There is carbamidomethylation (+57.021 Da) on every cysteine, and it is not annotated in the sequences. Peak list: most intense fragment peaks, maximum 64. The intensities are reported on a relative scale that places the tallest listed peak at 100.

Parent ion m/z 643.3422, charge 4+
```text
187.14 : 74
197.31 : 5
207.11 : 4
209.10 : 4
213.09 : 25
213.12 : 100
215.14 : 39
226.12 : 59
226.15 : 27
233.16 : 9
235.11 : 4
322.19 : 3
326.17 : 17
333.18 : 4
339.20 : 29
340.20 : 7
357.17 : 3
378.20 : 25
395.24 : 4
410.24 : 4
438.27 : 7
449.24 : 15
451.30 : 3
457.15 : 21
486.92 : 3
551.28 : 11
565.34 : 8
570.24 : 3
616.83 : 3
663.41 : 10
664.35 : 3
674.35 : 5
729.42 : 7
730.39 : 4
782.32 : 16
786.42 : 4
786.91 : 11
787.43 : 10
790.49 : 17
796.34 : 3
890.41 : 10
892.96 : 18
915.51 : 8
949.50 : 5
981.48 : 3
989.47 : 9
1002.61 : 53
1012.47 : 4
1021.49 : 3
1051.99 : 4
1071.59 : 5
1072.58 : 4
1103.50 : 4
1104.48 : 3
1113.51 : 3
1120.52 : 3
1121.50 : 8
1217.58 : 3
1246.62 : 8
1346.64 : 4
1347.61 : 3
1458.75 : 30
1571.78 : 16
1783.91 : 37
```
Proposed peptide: TLYAPQLPDLPEDDPKNPKPKPP
Reliability: very high, 99%
Molecular formula: C118H184N28O36
Mass error: -1.2 ppm
Explained intensity: 74%
Bonds covered: 12 of 22
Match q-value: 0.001
Termini: one end was not made by the enzyme
Order not shown by the fragments: T1-L2, P5-Q6, P8-D9, P11-E12, P15-N17, P18-K19, P20-K21
Fragment matches: 213.12 = y2 | 438.27 = y4 | 663.41 = y6 | 1002.61 = y9 | 616.83 = y11²⁺ | 1458.75 = y13 | 486.92 = y13³⁺ | 786.42 = y14²⁺ | 1783.91 = y16 | 215.14 = b2 | 378.20 = b3 | 449.24 = b4 | 674.35 = b6 | 787.43 = b7 | 187.14 = a2 | 207.11 = internal YA-CO | 213.09 = internal PD | 226.12 = internal PQ | 226.15 = internal PK | 235.11 = internal YA | 326.17 = internal LPD | 339.20 = internal PQL | 340.20 = internal PKN | 410.24 = internal APQL | 451.30 = internal PKPK | 457.15 = internal PEDD | 551.28 = internal PQLPD | 565.34 = internal PKNPK

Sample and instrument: The analysed material came from Sordaria macrospora. Recorded for this sample: strain: R19027 (wild type); genotype: wild type; genome: PRJNA391581; material: mycelium; time: 7 days; medium: BMM liquid medium; method: trypsin digestion, pH 8. Cleaved with trypsin.